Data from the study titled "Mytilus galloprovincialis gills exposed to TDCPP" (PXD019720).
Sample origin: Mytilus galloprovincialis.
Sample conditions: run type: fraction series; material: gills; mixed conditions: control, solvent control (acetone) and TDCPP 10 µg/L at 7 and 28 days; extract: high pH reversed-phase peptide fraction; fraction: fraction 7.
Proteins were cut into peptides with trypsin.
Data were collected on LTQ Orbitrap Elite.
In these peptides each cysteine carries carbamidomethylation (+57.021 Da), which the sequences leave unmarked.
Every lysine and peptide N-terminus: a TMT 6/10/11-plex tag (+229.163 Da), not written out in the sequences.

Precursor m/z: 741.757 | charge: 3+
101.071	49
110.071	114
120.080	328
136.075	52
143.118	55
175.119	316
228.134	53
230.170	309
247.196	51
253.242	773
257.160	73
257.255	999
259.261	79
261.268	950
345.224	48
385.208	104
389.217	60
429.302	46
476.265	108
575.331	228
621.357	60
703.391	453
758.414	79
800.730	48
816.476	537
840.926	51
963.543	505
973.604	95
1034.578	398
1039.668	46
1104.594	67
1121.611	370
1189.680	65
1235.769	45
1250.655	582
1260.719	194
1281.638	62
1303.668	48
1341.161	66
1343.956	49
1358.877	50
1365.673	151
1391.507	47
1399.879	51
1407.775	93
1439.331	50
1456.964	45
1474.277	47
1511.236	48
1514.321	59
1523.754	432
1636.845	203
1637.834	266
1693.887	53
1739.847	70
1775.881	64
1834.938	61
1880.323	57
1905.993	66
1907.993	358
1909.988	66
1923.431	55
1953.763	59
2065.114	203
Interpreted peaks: [(175.119, "y1"), (345.224, "y3"), (476.265, "y4"), (575.331, "y5"), (703.391, "y6"), (816.476, "y7"), (963.543, "y8"), (1034.578, "y9"), (1121.611, "y10"), (1250.655, "y11"), (1365.673, "y12"), (1523.754, "y14"), (1636.845, "y15"), (973.604, "b5"), (1189.680, "b7"), (1260.719, "b8"), (1407.775, "b9"), (257.160, "y2-NH3"), (1104.594, "y10-NH3"), (228.134, "int. QV"), (389.217, "int. FLQ"), (101.071, "immonium Q"), (120.080, "immonium F"), (230.170, "tag ion")]
Top candidate: KIGTDESAFLQVMAVR
Confidence: 0.99
Taxon: Mytilus galloprovincialis | Measured neutral mass: 2222.249 Da | Stretches of unproven order: G3-T4, A14-V15